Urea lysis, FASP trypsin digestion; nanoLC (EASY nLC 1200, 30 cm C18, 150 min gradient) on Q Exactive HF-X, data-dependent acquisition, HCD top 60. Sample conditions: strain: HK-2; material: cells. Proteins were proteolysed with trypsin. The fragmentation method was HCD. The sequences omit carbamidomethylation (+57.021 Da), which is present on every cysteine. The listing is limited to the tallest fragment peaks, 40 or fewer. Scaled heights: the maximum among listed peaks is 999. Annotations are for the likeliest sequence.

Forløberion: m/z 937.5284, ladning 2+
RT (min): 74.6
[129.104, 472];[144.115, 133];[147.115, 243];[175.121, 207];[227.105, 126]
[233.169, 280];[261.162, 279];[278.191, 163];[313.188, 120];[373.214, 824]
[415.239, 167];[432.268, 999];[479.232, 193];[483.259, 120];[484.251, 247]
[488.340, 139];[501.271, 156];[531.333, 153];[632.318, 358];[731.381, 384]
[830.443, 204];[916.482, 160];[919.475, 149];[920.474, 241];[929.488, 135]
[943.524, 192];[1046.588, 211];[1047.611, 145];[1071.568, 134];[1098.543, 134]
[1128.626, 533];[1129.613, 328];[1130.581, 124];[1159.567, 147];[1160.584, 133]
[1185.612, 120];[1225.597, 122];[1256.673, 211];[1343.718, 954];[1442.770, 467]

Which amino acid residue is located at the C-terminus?
K = lysine.

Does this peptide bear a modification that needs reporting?
Yes. Reportable: carbamylation on K3.

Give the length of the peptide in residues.
Number of residues: 16.

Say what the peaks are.
147.12 [y1+ +K] | 373.21 [y3+ +PE] | 501.27 [y4+ +Q] | 632.32 [y5+ +M] | 731.38 [y6+ +V] | 830.44 [y7+ +V] | 943.52 [y8+ +L] | 1071.57 [y9+ +Q] | 1128.63 [y10+ +G] | 1256.67 [y11+ +Q] | 1343.72 [y12+ +S] | 1442.77 [y13+ +V] | 261.16 [b2+ +FL] | 432.27 [b3+ +K[+43.0058]] | 531.33 [b4+ +V] | 129.10 [y1-H2O+] | 483.26 [y4-H2O+] | 484.25 [y4-NH3+] | 415.24 [b3-NH3+] | 233.17 [a2+] | 227.11 [internal-PE]

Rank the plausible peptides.
1. FLK[+43.0058]VSQGQLVVMQPEK - highly likely, 90%

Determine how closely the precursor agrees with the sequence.
By calculation the m/z is 937.5139, which means an error of +15.5 ppm.